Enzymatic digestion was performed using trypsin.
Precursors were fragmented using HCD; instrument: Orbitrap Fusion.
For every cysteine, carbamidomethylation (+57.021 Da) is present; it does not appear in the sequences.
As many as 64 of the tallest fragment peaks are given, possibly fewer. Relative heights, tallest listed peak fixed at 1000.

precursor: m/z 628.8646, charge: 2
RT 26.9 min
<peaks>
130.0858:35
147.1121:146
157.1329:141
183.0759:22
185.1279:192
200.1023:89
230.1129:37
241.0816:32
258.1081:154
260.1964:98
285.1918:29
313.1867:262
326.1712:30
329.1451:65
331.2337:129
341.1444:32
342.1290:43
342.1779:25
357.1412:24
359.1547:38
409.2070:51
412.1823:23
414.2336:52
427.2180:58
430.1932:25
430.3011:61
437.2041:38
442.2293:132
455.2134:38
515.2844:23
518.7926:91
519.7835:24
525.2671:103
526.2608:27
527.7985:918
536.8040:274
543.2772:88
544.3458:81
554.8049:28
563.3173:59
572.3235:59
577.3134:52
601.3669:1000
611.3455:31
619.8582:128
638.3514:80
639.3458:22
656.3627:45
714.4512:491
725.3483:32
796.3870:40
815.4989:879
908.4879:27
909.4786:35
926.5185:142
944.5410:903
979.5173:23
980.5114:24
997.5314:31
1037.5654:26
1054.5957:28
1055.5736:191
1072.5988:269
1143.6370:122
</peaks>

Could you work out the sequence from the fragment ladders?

With m/z 628.8646 and charge 2+, the precursor has a neutral mass of 1255.715 Da.

y series | from C-terminus | start H2O + H+ (19.018):
y1 147.1121: +128.0943 = K
y2 260.1964: +113.0843 = L/I
y3 331.2337: +71.0373 = A
y4 430.3011: +99.0674 = V
y5 544.3458: +114.0447 = N
y6 601.3669: +57.0211 = G
y7 714.4512: +113.0843 = L/I
y8 815.4989: +101.0477 = T
y9 944.5410: +129.0421 = E
y10 1072.5988: +128.0578 = Q
y11 1143.6370: +71.0382 = A
The last y ion falls 113.08 short of MH+, which corresponds to L/I

The b ladder begins at 1.007 (a proton) and is read from the N-terminus:
b2 185.1279: +184.1206 = possibly A + L/I
b3 313.1867: +128.0588 = Q
b4 442.2293: +129.0426 = E
b5 543.2772: +101.0479 = T
b6 656.3627: +113.0855 = L/I
b 997.5314: +341.1687 = a gap (residues unknown)
(MH+ - H2O) less the final b ion: 241.18 = possibly K + L/I

Record: peptide LAQETIGNVAIK, matched; mass 1255.714 Da, calculated. The steps do not tell L from I, so the letters chosen there are not shown by the ladders.

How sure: 99%
Explained peaks:
m/z 147.1121: y1
m/z 260.1964: y2
m/z 331.2337: y3
m/z 430.3011: y4
m/z 544.3458: y5
m/z 601.3669: y6
m/z 714.4512: y7
m/z 815.4989: y8
m/z 944.5410: y9
m/z 1072.5988: y10
m/z 536.8040: y10²⁺
m/z 1143.6370: y11
m/z 572.3235: y11²⁺
m/z 185.1279: b2
m/z 313.1867: b3
m/z 442.2293: b4
m/z 543.2772: b5
m/z 656.3627: b6
m/z 997.5314: b10
m/z 130.0858: y1-NH3
m/z 1054.5957: y10-H2O
m/z 1055.5736: y10-NH3
m/z 527.7985: y10-H2O²⁺
m/z 563.3173: y11-H2O²⁺
m/z 525.2671: b5-H2O
m/z 638.3514: b6-H2O
m/z 908.4879: b9-H2O
m/z 979.5173: b10-H2O
m/z 980.5114: b10-NH3
m/z 157.1329: a2
m/z 285.1918: a3
m/z 414.2336: a4
m/z 515.2844: a5
m/z 619.8582: precursor-H2O²⁺
m/z 200.1023: internal AQ
m/z 230.1129: internal QE-CO
m/z 258.1081: internal QE
m/z 329.1451: internal AQE
m/z 341.1444: internal QET-H2O
m/z 342.1779: internal GNVA
m/z 359.1547: internal QET
m/z 430.1932: internal AQET